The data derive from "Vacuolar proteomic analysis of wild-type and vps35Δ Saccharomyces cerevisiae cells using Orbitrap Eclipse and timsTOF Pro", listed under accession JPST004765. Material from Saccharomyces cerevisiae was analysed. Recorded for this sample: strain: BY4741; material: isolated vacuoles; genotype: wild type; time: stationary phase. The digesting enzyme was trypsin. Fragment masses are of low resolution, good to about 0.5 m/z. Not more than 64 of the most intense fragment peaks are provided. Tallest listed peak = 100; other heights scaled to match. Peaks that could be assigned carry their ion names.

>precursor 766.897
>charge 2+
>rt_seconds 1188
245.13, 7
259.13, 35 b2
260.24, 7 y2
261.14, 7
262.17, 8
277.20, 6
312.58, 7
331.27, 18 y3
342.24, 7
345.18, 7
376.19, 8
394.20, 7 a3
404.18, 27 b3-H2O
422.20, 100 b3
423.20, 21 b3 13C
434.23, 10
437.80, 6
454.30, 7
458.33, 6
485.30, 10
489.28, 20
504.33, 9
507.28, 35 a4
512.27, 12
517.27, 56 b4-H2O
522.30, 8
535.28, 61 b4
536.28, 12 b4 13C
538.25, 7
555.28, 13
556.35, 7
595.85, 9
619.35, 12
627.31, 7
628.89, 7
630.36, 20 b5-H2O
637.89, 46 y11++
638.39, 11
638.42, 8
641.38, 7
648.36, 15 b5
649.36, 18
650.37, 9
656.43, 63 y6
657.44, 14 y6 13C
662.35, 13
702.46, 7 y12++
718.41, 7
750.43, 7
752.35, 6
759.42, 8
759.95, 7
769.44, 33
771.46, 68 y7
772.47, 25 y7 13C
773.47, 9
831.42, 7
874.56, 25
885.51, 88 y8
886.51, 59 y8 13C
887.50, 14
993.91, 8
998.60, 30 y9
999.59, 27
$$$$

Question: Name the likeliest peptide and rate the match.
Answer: EEYLLNDPDLALK - high